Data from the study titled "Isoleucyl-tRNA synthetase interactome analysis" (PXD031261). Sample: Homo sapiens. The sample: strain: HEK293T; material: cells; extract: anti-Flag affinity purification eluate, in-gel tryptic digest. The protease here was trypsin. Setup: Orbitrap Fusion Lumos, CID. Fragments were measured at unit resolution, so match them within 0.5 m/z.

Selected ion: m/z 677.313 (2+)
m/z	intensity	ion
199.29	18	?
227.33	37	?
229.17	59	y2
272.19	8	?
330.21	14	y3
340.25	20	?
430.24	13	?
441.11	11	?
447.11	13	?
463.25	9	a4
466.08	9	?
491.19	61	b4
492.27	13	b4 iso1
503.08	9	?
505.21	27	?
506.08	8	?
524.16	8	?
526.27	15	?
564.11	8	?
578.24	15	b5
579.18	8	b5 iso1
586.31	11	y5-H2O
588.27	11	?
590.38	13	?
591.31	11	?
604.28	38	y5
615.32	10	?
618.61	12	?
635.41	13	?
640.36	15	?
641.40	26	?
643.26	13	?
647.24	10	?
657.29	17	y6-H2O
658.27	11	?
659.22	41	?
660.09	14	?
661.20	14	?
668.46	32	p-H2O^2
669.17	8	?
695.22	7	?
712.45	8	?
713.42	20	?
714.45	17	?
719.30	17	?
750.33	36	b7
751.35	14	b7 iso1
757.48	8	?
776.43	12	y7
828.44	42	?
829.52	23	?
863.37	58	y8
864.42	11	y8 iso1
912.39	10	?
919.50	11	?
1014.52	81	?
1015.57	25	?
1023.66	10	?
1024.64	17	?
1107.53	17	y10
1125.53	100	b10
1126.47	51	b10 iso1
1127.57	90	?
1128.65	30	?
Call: VM[+15.9949]PFSTAC[+57.0215]NTPL
How sure: 0.98
Could also be: none in contention
Modifications: oxidation on M2 and carbamidomethylation on C8
Elemental formula: C58H92N14O19S2
Calculated mass: 1352.6105 Da
Share of listed intensity explained: 41%
Cleavages seen: 6 of 11
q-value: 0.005
Protein's organism: Homo sapiens
Cleavage: one end was not made by the enzyme
Order not fixed by the main ion series: V1-M2, P3-F4, T6-A7, C8-N9, P11-L12